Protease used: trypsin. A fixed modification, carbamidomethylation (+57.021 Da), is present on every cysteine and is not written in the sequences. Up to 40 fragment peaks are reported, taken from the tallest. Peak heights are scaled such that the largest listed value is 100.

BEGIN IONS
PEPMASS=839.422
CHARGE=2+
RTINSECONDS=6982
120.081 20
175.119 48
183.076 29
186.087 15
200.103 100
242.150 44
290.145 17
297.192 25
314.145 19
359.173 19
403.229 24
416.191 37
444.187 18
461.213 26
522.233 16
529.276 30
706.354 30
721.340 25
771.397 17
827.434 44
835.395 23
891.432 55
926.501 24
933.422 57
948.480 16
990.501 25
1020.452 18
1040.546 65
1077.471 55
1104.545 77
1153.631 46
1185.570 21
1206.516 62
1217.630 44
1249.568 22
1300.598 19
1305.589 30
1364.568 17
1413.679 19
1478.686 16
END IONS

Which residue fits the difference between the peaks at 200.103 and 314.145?
The gap equals 114.042 and corresponds to asparagine (N), which has a residue mass of 114.043.

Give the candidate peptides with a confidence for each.
AGANFLNVNQM(ox)VIDR
Posterior probability: 0.99

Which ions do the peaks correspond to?
175.119 [y1] | 290.145 [y2] | 403.229 [y3] | 891.432 [y7] | 990.501 [y8] | 1104.545 [y9] | 1217.630 [y10] | 200.103 [b3] | 314.145 [b4] | 461.213 [b5] | 827.434 [y7-CH4SO] | 926.501 [y8-CH4SO] | 1040.546 [y9-CH4SO] | 1153.631 [y10-CH4SO] | 444.187 [b5-NH3] | 120.081 [Imm-F]

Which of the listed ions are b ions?
b3, b4 and b5.

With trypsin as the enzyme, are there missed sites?
It has none.